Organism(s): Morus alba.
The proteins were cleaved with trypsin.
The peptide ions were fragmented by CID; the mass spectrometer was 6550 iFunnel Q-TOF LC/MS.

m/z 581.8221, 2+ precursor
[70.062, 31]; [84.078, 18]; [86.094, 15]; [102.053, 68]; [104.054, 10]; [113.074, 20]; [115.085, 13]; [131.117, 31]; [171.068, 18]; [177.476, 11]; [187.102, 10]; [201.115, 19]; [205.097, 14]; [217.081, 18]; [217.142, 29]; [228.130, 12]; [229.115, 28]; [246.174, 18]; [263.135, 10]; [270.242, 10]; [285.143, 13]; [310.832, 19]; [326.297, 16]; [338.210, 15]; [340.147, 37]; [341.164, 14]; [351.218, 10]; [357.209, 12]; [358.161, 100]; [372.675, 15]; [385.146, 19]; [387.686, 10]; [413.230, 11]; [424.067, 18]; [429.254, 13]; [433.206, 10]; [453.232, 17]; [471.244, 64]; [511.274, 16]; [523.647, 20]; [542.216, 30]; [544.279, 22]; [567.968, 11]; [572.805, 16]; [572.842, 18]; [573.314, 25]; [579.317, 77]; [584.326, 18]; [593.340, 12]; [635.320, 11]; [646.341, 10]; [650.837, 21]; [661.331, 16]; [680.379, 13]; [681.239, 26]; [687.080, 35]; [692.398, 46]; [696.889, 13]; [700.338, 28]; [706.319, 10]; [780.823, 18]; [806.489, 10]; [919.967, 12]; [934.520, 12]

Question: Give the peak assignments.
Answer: 579.317 -> y5, 692.398 -> y6 +L, 934.520 -> y8 +EL, 511.274 -> y9++ +S, 229.115 -> b2 +[Formyl]-LS, 358.161 -> b3 +E, 471.244 -> b4 +L, 584.326 -> b5 +L, 357.209 -> y3-H2O, 340.147 -> b3-H2O, 453.232 -> b4-H2O, 572.805 -> prec-H2O++, 573.314 -> prec-NH3++, 433.206 -> internal-GFEV, 86.094 -> immonium L/I, 102.053 -> immonium E

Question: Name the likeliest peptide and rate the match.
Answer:
1. [Formyl]-LSELLGFEVK 0.85

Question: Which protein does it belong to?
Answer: Phosphoglycerate kinase (L484_003013, W9QWX1, Morus notabilis), residues 84 to 93.

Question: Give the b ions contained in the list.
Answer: b2, b3, b4 and b5.